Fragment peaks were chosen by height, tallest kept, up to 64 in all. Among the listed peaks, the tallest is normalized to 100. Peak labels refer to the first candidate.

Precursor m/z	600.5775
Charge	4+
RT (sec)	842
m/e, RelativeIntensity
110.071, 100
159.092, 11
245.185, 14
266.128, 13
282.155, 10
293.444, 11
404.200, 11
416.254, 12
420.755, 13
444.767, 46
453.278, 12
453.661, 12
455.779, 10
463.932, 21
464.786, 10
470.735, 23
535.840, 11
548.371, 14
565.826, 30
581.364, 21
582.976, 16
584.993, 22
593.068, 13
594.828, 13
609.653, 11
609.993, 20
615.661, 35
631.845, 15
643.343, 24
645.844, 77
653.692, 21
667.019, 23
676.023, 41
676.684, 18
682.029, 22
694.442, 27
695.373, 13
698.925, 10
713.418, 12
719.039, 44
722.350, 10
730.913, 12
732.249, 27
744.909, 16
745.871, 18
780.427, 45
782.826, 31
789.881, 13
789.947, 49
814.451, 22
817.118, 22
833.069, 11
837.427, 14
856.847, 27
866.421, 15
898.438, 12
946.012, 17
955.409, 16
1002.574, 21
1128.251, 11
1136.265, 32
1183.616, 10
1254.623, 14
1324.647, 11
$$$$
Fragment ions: y2 at 245.185, b2 at 581.364, b3 at 694.442, b4 2+ at 416.254, b5 2+ at 444.767, b7 2+ at 565.826, b8 2+ at 645.844, b9 2+ at 695.373, b10 2+ at 744.909, b11 2+ at 780.427, b13 3+ at 609.993, b16 3+ at 719.039, immonium H at 110.071
Match: [TMTpro]-YLLHGLEC[Carbamidomethyl]VVAMHQAQLI
Estimated probability: 99%
Modified residues: a TMTpro tag on the N-terminus and carbamidomethylation on C8
Elemental formula: C102[13C]7H176N26[15N]2O28S2
Calculated mass: 2398.2826 Da
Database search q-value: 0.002
Organism: Homo sapiens
Measured neutral mass: 2398.281 Da
Peptide ends: one end was not made by the enzyme

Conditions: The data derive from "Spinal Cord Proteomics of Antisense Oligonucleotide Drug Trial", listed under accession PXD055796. The sample was prepared from Homo sapiens. Recorded for this sample: run type: fraction series; material: spinal cord tissue; extract: high-pH reversed-phase peptide fraction; fraction: 28. Protease: trypsin. The peptide ions were fragmented by HCD; the mass spectrometer was Orbitrap Astral.